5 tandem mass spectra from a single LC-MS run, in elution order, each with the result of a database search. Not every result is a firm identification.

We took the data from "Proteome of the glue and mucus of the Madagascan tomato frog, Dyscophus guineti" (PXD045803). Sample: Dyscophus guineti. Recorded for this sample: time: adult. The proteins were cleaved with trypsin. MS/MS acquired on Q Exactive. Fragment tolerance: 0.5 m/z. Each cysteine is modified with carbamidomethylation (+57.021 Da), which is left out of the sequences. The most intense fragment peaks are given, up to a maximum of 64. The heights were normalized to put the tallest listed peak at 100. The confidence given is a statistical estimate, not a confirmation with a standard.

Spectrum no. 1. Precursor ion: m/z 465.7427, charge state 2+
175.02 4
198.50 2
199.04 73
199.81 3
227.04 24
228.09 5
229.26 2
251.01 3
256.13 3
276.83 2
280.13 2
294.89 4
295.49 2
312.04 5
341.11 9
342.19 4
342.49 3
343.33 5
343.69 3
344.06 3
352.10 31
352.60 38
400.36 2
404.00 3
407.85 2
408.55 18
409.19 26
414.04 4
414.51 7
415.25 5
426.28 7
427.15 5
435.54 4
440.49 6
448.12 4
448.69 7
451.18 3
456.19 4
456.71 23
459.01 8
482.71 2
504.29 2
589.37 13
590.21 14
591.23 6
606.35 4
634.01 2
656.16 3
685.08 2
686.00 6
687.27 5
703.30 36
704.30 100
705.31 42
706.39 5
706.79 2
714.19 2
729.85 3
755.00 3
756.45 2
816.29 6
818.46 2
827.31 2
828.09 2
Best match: IINYN[Deamidated]HR 0.85; else IIN[Deamidated]YNHR 0.10
Modified residues: deamidation on N5
Order not shown by the fragments: none
Assigned peaks (best match): y5 at 704.30; a2 at 199.04; y5+i at 705.31; y5^2 at 352.60; y6^2 or y3-18 at 409.19; b2 at 227.04; precursor-18^2 at 456.71; y4 at 590.21; b3 at 341.11; y3 at 427.15; y2 at 312.04; y1 at 175.02; b4 at 504.29

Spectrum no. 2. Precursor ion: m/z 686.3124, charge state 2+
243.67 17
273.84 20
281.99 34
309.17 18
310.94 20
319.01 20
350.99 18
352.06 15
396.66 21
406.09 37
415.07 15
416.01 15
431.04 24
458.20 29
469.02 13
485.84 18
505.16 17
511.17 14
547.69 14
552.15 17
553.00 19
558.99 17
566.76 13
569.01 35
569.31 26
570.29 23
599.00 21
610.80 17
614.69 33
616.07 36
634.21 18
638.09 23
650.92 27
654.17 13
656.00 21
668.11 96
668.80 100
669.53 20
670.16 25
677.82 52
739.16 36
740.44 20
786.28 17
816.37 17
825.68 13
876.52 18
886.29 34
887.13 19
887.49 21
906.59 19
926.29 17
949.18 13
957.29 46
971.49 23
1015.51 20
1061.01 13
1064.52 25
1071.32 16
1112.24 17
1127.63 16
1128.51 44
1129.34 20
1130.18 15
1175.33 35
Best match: NEGNAFGIYSN[Deamidated]GK 0.95
Modified residues: deamidation on N11
Order not shown by the fragments: N1-E2, G7-I8, N11-K13
Assigned peaks: y9 at 957.29; y11 at 1128.51; y4 at 406.09; y7 at 739.16; b6-17 at 616.07; y5 at 569.01; y8 at 886.29; a5 at 458.20; y11+i at 1129.34; y3 at 319.01; y8+i at 887.13; b8-17 at 786.28; y5-17 at 552.15; y10 at 1071.32; b4 at 415.07; b5-17 at 469.02

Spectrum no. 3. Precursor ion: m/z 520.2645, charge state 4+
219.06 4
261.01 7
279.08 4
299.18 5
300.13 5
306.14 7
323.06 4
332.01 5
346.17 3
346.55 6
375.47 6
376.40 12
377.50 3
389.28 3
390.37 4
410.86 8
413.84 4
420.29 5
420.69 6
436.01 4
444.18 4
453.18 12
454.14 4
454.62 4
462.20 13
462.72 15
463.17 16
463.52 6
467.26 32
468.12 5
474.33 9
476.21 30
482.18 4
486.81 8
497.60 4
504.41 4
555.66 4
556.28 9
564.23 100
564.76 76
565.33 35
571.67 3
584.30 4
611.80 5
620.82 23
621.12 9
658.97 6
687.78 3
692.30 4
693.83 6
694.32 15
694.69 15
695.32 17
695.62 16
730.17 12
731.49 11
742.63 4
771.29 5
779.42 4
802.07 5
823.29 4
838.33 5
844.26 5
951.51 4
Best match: GKDFATAFLPNNNN[Deamidated]NKPSK 0.15; else GKDFATAFLPNNN[Deamidated]NNKPSK 0.15; else GKDFATAFLPNNNNN[Deamidated]KPSK 0.10; else GKDFATAFLPNN[Deamidated]NNNKPSK 0.10
Assigned peaks (best match): y10^2 at 564.23; b9-18^2 at 467.26; b9^2 at 476.21; y11^2 at 620.82; b13^2 at 695.62; y12^2 at 694.69; y13^2 at 730.17; y5-17 at 556.28; b8 at 838.33; b9 at 951.51

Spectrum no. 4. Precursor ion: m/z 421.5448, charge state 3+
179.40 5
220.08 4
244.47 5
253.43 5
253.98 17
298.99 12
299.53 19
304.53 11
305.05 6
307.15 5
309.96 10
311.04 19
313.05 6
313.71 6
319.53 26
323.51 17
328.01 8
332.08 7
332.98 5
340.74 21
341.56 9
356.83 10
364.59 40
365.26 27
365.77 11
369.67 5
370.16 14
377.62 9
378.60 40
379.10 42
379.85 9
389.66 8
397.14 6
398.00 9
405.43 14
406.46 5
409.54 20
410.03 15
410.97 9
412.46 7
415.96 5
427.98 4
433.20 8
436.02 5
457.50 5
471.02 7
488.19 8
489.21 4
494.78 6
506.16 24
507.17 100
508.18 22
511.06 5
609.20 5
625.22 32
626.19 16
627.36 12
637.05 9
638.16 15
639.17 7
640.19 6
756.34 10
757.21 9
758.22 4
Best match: FHINLMN[Deamidated]SGTK 0.50; else FHIN[Deamidated]LMNSGTK 0.35
Assigned peaks (best match): y5 at 507.17; b6^2 at 379.10; b5 at 625.22; y6^2 at 319.53; y5^2 at 253.98; b5+i at 626.19; y6 at 638.16; b6 at 756.34; b3 at 398.00; y8^2 at 433.20; y6+i at 639.17; b5^2 at 313.05; y3 at 305.05

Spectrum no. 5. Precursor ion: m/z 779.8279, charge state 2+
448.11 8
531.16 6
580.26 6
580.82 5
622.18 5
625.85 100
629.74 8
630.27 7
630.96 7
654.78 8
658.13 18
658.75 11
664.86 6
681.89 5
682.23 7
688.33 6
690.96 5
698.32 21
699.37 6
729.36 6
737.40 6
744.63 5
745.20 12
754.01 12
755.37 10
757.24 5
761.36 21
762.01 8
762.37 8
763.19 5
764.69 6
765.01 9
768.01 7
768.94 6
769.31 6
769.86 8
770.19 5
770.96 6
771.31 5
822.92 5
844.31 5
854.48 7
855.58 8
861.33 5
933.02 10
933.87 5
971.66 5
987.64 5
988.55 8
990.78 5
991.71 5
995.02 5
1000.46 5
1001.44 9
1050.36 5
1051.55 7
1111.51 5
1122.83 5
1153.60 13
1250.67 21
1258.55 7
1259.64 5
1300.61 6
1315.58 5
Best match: NEGPCFGVYSN[Deamidated]GEK 0.95
Modified residues: deamidation on N11
Order not shown by the fragments: N1-E2, P4-C5, G7-V8, Y9-S10, N11-K14
Assigned peaks: y6 at 698.32; y12^2 at 658.13; b7-17 at 745.20; y9 at 1001.44; y4 at 448.11; y8 at 854.48; y11 at 1258.55; y6+i at 699.37; b6-17 at 688.33; y11+i at 1259.64; y12 at 1315.58; b8-17 at 844.31; b8 at 861.33; b10 at 1111.51